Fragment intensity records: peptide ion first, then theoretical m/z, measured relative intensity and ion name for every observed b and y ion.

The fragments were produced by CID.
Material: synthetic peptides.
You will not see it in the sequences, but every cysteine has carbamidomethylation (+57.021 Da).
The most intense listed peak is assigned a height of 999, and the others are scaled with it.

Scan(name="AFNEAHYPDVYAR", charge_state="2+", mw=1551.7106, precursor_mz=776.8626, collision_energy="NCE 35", peak_list=[(720.367,999,"y6"),(883.431,696,"y7"),(1020.490,616,"y8"),(833.358,586,"b7"),(508.288,443,"y4"),(670.294,320,"b6"),(1045.437,253,"b9"),(1091.527,212,"y9"),(667.810,177,"y11(2+)"),(510.749,70,"y8(2+)"),(1144.506,58,"b10"),(409.219,49,"y3"),(546.267,47,"y9(2+)"),(533.235,44,"b5"),(741.344,39,"y12(2+)"),(462.198,38,"b4"),(1220.569,35,"y10"),(1378.606,35,"b12"),(623.315,31,"y5"),(1307.569,27,"b11"),(610.788,24,"y10(2+)"),(417.182,20,"b7(2+)"),(1334.612,18,"y11"),(333.156,14,"b3"),(930.410,11,"b8"),(654.288,9,"b11(2+)"),(523.222,6,"b9(2+)"),(246.156,6,"y2"),(572.757,4,"b10(2+)"),(442.219,3,"y7(2+)"),(689.807,2,"b12(2+)"),(219.113,1,"b2"),(1481.681,1,"y12"),(335.651,1,"b6(2+)"),(360.687,1,"y6(2+)")])

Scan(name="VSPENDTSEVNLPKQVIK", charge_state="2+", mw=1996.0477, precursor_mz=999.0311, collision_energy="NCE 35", peak_list=[(905.981,999,"y16(2+)"),(712.472,366,"y6"),(939.599,179,"y8"),(1355.789,145,"y12"),(1285.591,132,"b12"),(1038.667,111,"y9"),(1254.742,99,"y11"),(949.497,95,"y17(2+)"),(792.933,89,"y14(2+)"),(825.556,89,"y7"),(1167.710,56,"y10"),(1470.816,43,"y13"),(959.395,42,"b9"),(925.978,32,"b17(2+)"),(1172.507,32,"b11"),(1058.464,30,"b10"),(1737.865,27,"b16"),(1584.859,25,"y14"),(678.398,24,"y12(2+)"),(487.324,21,"y4"),(642.273,19,"b6"),(1850.949,16,"b17"),(819.902,16,"b15(2+)"),(359.265,14,"y3"),(1638.797,13,"b15"),(869.436,13,"b16(2+)"),(743.321,13,"b7"),(1510.738,12,"b14"),(1810.954,12,"y16"),(857.455,11,"y15(2+)"),(584.358,10,"y10(2+)"),(615.419,9,"y5"),(735.912,9,"y13(2+)"),(830.353,7,"b8"),(1713.902,7,"y15"),(527.246,6,"b5"),(1382.643,6,"b13"),(413.203,2,"b4"),(519.837,1,"y9(2+)")])

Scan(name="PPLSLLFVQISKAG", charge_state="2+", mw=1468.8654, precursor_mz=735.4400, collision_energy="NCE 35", peak_list=[(697.924,999,"b13(2+)"),(1108.677,557,"b10"),(1195.708,476,"b11"),(995.592,386,"b9"),(867.534,269,"b8"),(768.465,187,"b7"),(621.397,180,"b6"),(849.483,129,"y8"),(603.346,114,"y6"),(362.203,99,"y4"),(962.567,94,"y9"),(508.313,86,"b5"),(702.414,73,"y7"),(686.914,73,"y13(2+)"),(475.287,68,"y5"),(662.405,66,"b12(2+)"),(275.171,59,"y3"),(1162.683,57,"y11"),(308.197,51,"b3"),(1372.820,35,"y13"),(1075.651,34,"y10"),(395.229,29,"b4"),(638.387,26,"y12(2+)"),(1275.767,24,"y12"),(1323.803,21,"b12"),(538.329,12,"y10(2+)"),(481.787,11,"y9(2+)"),(425.245,9,"y8(2+)")])

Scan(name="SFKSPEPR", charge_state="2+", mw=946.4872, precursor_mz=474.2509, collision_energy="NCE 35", peak_list=[(272.172,999,"y2"),(585.299,847,"y5"),(676.330,664,"b6"),(498.267,551,"y4"),(357.201,422,"y6(2+)"),(450.235,285,"b4"),(713.394,177,"y6"),(363.203,140,"b3"),(175.119,54,"y1"),(430.735,35,"y7(2+)"),(235.108,30,"b2"),(401.214,16,"y3"),(547.287,8,"b5"),(274.147,6,"b5(2+)"),(387.195,4,"b7(2+)"),(249.637,4,"y4(2+)"),(773.383,3,"b7"),(293.153,3,"y5(2+)"),(860.462,1,"y7")])

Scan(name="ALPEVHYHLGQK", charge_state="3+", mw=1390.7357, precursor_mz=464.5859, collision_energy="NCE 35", peak_list=[(604.315,999,"y10(2+)"),(185.128,77,"b2"),(445.277,27,"y4"),(491.267,5,"y8(2+)"),(555.788,4,"y9(2+)"),(474.240,3,"b8(2+)"),(441.733,3,"y7(2+)"),(373.203,3,"y6(2+)"),(582.336,2,"y5"),(623.322,2,"b11(2+)"),(332.193,2,"y3"),(647.351,2,"b6"),(530.782,2,"b9(2+)"),(147.113,1,"y1"),(660.857,1,"y11(2+)"),(510.292,1,"b5"),(411.224,1,"b4"),(275.171,1,"y2"),(882.458,1,"y7"),(324.179,1,"b6(2+)"),(223.142,1,"y4(2+)"),(981.526,1,"y8"),(745.399,1,"y6"),(282.181,1,"b3")])

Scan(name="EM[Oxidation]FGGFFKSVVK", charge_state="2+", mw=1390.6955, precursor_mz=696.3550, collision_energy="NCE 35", peak_list=[(1115.625,999,"y10"),(558.316,742,"y10(2+)"),(631.834,720,"y11(2+)"),(968.556,633,"y9"),(1245.597,526,"b11"),(911.535,402,"y8"),(432.282,380,"y4"),(707.445,333,"y6"),(1146.529,298,"b10"),(560.377,269,"y5"),(246.181,240,"y2"),(854.513,213,"y7"),(832.333,152,"b7"),(484.782,147,"y9(2+)"),(277.085,122,"b2"),(623.302,121,"b11(2+)"),(960.428,92,"b8"),(424.154,87,"b3"),(456.271,86,"y8(2+)"),(573.768,77,"b10(2+)"),(345.250,65,"y3"),(685.265,65,"b6"),(1047.460,62,"b9"),(1262.660,53,"y11"),(538.197,53,"b5"),(481.175,39,"b4"),(354.226,12,"y6(2+)")])

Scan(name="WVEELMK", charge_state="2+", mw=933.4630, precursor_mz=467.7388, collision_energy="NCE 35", peak_list=[(649.323,999,"y5"),(286.155,239,"b2"),(748.391,167,"y6"),(520.280,55,"y4"),(278.153,35,"y2"),(788.365,27,"b6"),(147.113,25,"y1"),(391.237,24,"y3"),(415.198,23,"b3"),(657.324,13,"b5"),(544.240,9,"b4")])

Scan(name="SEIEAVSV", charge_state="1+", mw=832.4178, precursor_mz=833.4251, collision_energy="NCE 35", peak_list=[(629.314,999,"b6"),(716.346,563,"b7"),(530.246,170,"b5"),(617.350,119,"y6"),(459.209,36,"b4"),(330.166,25,"b3"),(504.266,15,"y5"),(746.393,5,"y7"),(375.224,5,"y4"),(304.187,1,"y3")])

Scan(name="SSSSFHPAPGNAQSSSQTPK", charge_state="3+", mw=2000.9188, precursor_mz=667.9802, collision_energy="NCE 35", peak_list=[(734.368,999,"y7"),(862.427,509,"y8"),(634.786,463,"b13(2+)"),(570.757,441,"b12(2+)"),(647.336,405,"y6"),(801.353,326,"b8"),(879.888,295,"b18(2+)"),(914.435,238,"y18(2+)"),(601.294,218,"y12(2+)"),(678.302,205,"b14(2+)"),(870.919,200,"y17(2+)"),(560.304,186,"y5"),(829.364,169,"b17(2+)"),(685.339,147,"y14(2+)"),(552.768,143,"y11(2+)"),(1069.470,132,"b11"),(1140.507,127,"b12"),(633.263,121,"b6"),(721.818,108,"b15(2+)"),(827.403,93,"y16(2+)"),(345.213,80,"y3"),(244.166,67,"y2"),(765.334,64,"b16(2+)"),(467.235,63,"y9(2+)"),(473.272,57,"y4"),(933.464,55,"y9"),(753.868,52,"y15(2+)"),(955.427,45,"b10"),(928.414,27,"b19(2+)"),(898.405,21,"b9"),(478.217,18,"b10(2+)"),(524.257,15,"y10(2+)"),(496.204,12,"b5"),(1104.528,10,"y11"),(367.688,10,"y7(2+)"),(1268.565,9,"b13"),(730.315,9,"b7"),(401.180,7,"b8(2+)"),(1047.506,6,"y10"),(1201.581,4,"y12"),(324.172,3,"y6(2+)"),(262.103,3,"b3"),(365.661,2,"b7(2+)"),(317.135,1,"b6(2+)"),(1442.630,1,"b15"),(1272.618,1,"y13"),(1529.661,1,"b16"),(237.140,1,"y4(2+)"),(1369.671,1,"y14"),(1355.597,1,"b14")])

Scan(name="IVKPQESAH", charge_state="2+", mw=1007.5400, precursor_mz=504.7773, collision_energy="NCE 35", peak_list=[(668.300,999,"y6"),(398.701,851,"y7(2+)"),(796.395,274,"y7"),(853.478,167,"b8"),(156.077,147,"y1"),(448.235,125,"y8(2+)"),(213.160,121,"b2"),(314.146,89,"y3"),(227.114,64,"y2"),(443.188,57,"y4"),(571.247,52,"y5"),(438.307,48,"b4"),(341.255,41,"b3"),(695.409,33,"b6"),(334.654,26,"y6(2+)"),(566.366,19,"b5"),(348.208,18,"b6(2+)"),(286.127,11,"y5(2+)"),(391.724,8,"b7(2+)")])

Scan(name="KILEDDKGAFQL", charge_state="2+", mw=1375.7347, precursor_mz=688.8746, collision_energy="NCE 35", peak_list=[(623.327,999,"b11(2+)"),(1135.563,792,"y10"),(1117.589,551,"b10"),(778.409,436,"y7"),(599.340,351,"b5"),(970.520,328,"b9"),(1248.647,312,"y11"),(242.186,295,"b2"),(1022.479,289,"y9"),(893.436,284,"y8"),(663.382,255,"y6"),(842.462,245,"b7"),(559.298,234,"b10(2+)"),(714.367,224,"b6"),(484.313,173,"b4"),(260.160,162,"y2"),(355.270,103,"b3"),(407.229,97,"y3"),(485.764,81,"b9(2+)"),(568.285,63,"y10(2+)"),(535.287,60,"y5"),(899.483,34,"b8"),(624.827,30,"y11(2+)"),(450.245,26,"b8(2+)"),(421.735,23,"b7(2+)"),(1245.647,17,"b11"),(447.222,3,"y8(2+)"),(332.195,2,"y6(2+)")])

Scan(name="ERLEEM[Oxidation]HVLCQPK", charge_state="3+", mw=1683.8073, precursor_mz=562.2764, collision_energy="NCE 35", peak_list=[(645.339,999,"y5"),(744.407,431,"y6"),(657.302,409,"b10(2+)"),(657.320,409,"b5"),(520.745,323,"b8(2+)"),(514.754,246,"y8(2+)"),(532.255,226,"y4"),(721.332,192,"b11(2+)"),(804.356,192,"b6"),(441.237,180,"y7(2+)"),(577.287,106,"b9(2+)"),(528.278,104,"b4"),(941.415,92,"b7"),(244.166,85,"y2"),(881.466,69,"y7"),(700.339,58,"y11(2+)"),(579.276,50,"y9(2+)"),(643.797,42,"y10(2+)"),(372.224,32,"y3"),(372.707,32,"y6(2+)"),(402.681,27,"b6(2+)"),(769.858,23,"b12(2+)"),(286.151,17,"b2"),(399.235,13,"b3"),(1040.483,11,"b8"),(1153.567,5,"b9"),(323.173,3,"y5(2+)"),(1028.502,2,"y8"),(186.616,1,"y3(2+)"),(200.121,1,"b3(2+)"),(1313.598,1,"b10"),(1157.544,1,"y9")])